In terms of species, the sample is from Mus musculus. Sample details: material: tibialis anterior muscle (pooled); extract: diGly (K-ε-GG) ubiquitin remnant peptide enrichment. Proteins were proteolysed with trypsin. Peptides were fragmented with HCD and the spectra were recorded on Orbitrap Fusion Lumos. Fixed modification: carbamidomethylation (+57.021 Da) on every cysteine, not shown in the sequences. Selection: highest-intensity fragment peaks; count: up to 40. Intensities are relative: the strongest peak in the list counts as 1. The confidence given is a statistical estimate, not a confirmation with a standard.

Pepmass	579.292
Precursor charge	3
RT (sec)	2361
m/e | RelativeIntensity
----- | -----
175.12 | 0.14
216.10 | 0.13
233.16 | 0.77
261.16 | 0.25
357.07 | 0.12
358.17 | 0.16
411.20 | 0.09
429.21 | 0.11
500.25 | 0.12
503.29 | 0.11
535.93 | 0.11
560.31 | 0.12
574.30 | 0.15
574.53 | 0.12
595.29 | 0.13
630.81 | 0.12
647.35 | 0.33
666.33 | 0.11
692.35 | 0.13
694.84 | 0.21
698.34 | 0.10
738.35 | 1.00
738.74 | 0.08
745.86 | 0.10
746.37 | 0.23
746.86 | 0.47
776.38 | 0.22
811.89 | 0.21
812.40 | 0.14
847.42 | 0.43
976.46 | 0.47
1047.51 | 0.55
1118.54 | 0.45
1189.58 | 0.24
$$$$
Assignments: 216.10 int(SGA), 233.16 a2, 261.16 b2, 503.29 y6, 560.31 y7, 595.29 y14^2, 630.81 y15^2, 647.35 y8, 666.33 y16^2, 694.84 y17^2, 738.35 y18^2, 776.38 y9, 811.89 y19^2, 847.42 y10, 976.46 y11, 1047.51 y12, 1118.54 y13, 1189.58 y14
Proposed peptides:
1) LFSGAAAAAEAESGGGGGKK [0.99]
Modifications: none
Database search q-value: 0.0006
From protein: Myosin-1 (Myh1, Q5SX40)
Location: 623-642
Measured neutral mass: 1734.854 Da
Peptide ends: one end was not made by the enzyme